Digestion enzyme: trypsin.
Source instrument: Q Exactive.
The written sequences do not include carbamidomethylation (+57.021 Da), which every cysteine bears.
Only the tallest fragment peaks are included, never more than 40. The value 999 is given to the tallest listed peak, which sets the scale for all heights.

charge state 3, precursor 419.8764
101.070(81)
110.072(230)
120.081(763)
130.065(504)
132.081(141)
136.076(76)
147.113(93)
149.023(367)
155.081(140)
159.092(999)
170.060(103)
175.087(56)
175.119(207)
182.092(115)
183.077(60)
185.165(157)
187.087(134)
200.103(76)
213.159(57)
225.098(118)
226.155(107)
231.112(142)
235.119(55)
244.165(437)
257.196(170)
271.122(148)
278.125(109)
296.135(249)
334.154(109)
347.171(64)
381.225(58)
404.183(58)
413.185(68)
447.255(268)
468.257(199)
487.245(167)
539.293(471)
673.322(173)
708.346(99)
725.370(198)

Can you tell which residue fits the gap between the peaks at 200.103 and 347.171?
The spacing comes out at 147.068. That corresponds to phenylalanine (F), residue mass 147.068.

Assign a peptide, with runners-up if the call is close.
QAFWWASHPK (confident)

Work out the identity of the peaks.
101.07: a1+, 110.07: H immonium, 120.08: F immonium, 147.11: y1+, 159.09: W immonium, 182.09: b2-H2O+, 183.08: b2-NH3+, 200.10: b2+, 225.10: internal SH, 226.16: y2-H2O+, 235.12: internal HP, 244.17: y2+, 278.13: internal ASH-H2O, 296.14: internal ASH, 334.15: internal FW, 347.17: b3+, 381.23: y3+, 468.26: y4+, 539.29: y5+, 708.35: y6-NH3+, 725.37: y6+

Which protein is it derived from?
AT12568p (Rsph3, Q8T476), residues 51 to 60.